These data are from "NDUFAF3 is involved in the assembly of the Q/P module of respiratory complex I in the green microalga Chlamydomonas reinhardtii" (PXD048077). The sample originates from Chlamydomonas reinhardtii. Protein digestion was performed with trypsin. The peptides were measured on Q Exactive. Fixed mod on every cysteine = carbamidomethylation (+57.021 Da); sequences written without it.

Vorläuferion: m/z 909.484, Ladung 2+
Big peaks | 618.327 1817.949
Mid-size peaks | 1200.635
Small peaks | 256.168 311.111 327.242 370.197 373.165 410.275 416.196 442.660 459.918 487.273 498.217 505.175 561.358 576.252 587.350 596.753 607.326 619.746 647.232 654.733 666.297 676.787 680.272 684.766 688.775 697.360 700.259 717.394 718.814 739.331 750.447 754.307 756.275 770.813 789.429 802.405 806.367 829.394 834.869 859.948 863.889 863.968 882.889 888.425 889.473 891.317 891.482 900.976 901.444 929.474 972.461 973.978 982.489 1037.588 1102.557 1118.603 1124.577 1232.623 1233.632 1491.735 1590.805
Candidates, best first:
1) VKVCVDEVTAVPTLCK - 99%
Calculated monoisotopic mass: 1816.9427 Da
Share of listed intensity explained: 69%
Cleavages seen: 8 of 15
Measured neutral mass: 1816.953 Da
Explained peaks:
327.242  b3
487.273  b4
618.327  y5
717.394  y6
859.948  y15++
889.473  y8
900.976  prec-NH3++
929.474  b8
1200.635  b11
1232.623  y11
1491.735  y13
1590.805  y14
1817.949  prec